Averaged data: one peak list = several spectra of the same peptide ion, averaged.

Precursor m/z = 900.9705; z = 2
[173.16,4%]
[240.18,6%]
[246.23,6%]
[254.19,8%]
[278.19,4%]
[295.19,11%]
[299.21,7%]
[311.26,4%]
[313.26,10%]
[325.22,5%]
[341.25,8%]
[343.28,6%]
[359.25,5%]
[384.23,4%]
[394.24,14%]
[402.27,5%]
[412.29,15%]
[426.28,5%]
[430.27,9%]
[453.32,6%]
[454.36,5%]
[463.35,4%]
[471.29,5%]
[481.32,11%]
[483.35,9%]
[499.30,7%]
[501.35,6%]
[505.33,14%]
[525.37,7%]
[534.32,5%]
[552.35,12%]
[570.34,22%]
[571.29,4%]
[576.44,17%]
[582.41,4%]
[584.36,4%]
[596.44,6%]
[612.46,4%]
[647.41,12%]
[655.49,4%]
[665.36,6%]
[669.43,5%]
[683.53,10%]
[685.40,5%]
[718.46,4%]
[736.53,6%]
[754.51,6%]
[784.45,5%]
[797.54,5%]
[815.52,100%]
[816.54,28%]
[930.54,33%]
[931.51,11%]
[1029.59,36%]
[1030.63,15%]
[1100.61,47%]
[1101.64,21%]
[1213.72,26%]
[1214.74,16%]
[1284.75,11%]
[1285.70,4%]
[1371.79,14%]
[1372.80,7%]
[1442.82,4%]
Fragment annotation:
| m/z | ion |
|---|---|
| 246.23 | y2 |
| 505.33 | y5 |
| 576.44 | y6 |
| 647.41 | y7 |
| 718.46 | y8 |
| 815.52 | y9 |
| 930.54 | y10 |
| 1029.59 | y11 |
| 1100.61 | y12 |
| 1213.72 | y13 |
| 1284.75 | y14 |
| 1371.79 | y15 |
| 1442.82 | y16 |
| 173.16 | b2 |
| 359.25 | b4 |
| 430.27 | b5 |
| 343.28 | y3-18 |
| 797.54 | y9-18 |
| 254.19 | b3-18 |
| 341.25 | b4-18 |
| 412.29 | b5-18 |
| 499.30 | b6-18 |
| 570.34 | b7-18 |
| 683.53 | b8-18 |
| 754.51 | b9-18 |
| 402.27 | a5 |
| 816.54 | y9 M+1 |
| 931.51 | y10 M+1 |
| 1030.63 | y11 M+1 |
| 1101.64 | y12 M+1 |
| 1214.74 | y13 M+1 |
| 1285.70 | y14 M+1 |
| 1372.80 | y15 M+1 |
ID: ATVSASALAVDPAAAGSDVK, very strong
Mods: none
Calculated monoisotopic mass: 1799.9265 Da
Intensity explained: 73%
Bond coverage: 14 of 19
Stretches of unproven order: A1-T2, V3-S4, G16-D18, V19-K20

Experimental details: Sample species: Zea mays. Fragmentation: HCD. Expect fragment mass errors of up to 0.5 m/z.